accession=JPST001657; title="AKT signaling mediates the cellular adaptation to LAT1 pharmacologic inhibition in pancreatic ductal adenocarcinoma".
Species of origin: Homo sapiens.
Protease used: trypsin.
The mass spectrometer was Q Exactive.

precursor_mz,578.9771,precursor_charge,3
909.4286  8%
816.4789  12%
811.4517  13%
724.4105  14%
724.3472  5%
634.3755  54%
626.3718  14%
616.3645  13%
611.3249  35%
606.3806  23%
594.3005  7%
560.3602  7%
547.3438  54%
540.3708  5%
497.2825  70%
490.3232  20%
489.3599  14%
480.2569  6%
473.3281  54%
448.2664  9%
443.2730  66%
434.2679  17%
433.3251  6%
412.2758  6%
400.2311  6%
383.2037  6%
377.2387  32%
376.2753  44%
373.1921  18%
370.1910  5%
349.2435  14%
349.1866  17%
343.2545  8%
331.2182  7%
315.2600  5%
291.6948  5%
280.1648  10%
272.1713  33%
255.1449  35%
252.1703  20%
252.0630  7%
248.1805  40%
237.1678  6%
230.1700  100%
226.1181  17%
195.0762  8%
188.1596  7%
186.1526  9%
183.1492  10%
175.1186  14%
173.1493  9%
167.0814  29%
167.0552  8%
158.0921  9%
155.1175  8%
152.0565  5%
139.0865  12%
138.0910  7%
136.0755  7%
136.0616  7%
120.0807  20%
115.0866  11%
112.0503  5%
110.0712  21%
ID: [+229.1629]-FIGSIS[+79.9663]PLNPQPR 0.99
Mods: a TMT 6/10/11-plex tag on the N-terminus and phosphorylation on S6
Theoretical neutral mass: 1733.9069 Da
Error: +1.5 ppm
Explained intensity: 49%
Cleavages seen: 10 of 12
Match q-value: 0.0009
Source protein: Microtubule organization protein AKNA (AKNA, Q7Z591)
What each peak is:
120.0807: Imm-F
158.0921: y1-NH3
175.1186: y1
230.1700: cleaved tag
255.1449: y2-NH3
272.1713: y2
349.2435: a1
377.2387: b1
383.2037: y3-NH3
400.2311: y3
480.2569: y4-NH3
490.3232: b2
497.2825: y4
547.3438: b3
594.3005: y5-NH3
606.3806: a4
611.3249: y5
616.3645: b4-H2O
634.3755: b4
724.4105: y6
816.4789: b6-H3PO4